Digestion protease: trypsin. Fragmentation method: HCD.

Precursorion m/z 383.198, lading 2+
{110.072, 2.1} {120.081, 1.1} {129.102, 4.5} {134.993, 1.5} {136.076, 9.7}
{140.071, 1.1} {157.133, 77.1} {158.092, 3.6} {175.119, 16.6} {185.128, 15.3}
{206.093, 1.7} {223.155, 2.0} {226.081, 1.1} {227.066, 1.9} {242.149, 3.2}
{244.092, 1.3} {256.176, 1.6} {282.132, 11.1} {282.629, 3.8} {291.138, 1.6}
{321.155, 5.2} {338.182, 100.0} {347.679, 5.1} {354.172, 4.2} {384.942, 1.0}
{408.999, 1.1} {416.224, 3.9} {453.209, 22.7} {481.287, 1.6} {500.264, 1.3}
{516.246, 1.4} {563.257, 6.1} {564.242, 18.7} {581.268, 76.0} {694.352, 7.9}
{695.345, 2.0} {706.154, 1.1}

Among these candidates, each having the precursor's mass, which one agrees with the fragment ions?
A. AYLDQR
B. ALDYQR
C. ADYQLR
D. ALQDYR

It is D, ALQDYR. Count the b and y ions that match: 3 for A, 6 for B, 3 for C and 8 for D.

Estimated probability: 99%
What each peak is:
136.076	Imm-Y
157.133	a(2)
158.092	y(1)-NH3
175.119	y(1)
185.128	b(2)
242.149	int. LQ
244.092	int. QD
282.132	y(4)-H2O²⁺
291.138	y(4)²⁺
321.155	y(2)-NH3
338.182	y(2)
347.679	y(5)²⁺
453.209	y(3)
563.257	y(4)-H2O
564.242	y(4)-NH3
581.268	y(4)
694.352	y(5)